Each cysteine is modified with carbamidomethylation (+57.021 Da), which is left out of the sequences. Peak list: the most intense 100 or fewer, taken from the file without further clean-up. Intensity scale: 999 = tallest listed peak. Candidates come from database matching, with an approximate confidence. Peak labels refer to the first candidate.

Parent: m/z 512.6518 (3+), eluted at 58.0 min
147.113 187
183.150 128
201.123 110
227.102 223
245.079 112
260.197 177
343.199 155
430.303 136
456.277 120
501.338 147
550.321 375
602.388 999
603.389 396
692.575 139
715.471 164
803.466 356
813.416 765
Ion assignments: 147.113 is y1, 260.197 is y2, 430.303 is y4, 501.338 is y5, 602.388 is y6, 715.471 is y7, 550.321 is b5, 803.466 is b8-H2O, 183.150 is a2, 227.102 is internal PE, 343.199 is internal TAAV, 603.389 is y6 isotope
First choice: IPEPILGTITAAVLK
How sure: 99%
Also possible: none close
Mods: none
Elemental formula: C72H126N16O20
Mass error: +0.1 ppm
Bonds covered: 7 of 14
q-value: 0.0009
Organism: Nezara viridula

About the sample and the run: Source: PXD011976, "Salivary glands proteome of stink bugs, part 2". Sample from Nezara viridula. Digestion: trypsin. Acquisition instrument: Q Exactive Plus.